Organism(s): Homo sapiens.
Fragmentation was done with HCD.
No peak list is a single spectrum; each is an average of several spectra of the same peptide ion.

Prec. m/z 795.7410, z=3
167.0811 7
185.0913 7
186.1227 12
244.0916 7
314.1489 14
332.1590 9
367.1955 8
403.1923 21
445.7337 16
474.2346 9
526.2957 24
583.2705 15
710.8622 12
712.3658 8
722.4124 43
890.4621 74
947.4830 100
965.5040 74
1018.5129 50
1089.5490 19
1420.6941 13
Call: ENPVKGSPGVPSFAAGPPISEGKY
Confidence: very likely, 90%
Molecular formula: C108H165N27O34
Monoisotopic mass: 2384.2012 Da
Explained intensity: 88%
Species: Homo sapiens
Order not shown by the fragments: E1-N2, P3-S7, P8-V10, P11-F13, P17-I19, S20-E21, G22-Y24
Ions assigned: int(SP-H2O) at 167.0811, int(SP) at 185.0913, int(KG) at 186.1227, b2+ at 244.0916, int(PSF-H2O) at 314.1489, int(PSF) at 332.1590, y3+ at 367.1955, int(PSFA) at 403.1923, y8++ at 445.7337, y9++ at 474.2346, y5+ at 583.2705, y14++ at 710.8622, b7+ at 712.3658, y8+ at 890.4621, y9+ at 947.4830, b10+ at 965.5040, y10+ at 1018.5129, y11+ at 1089.5490, y14+ at 1420.6941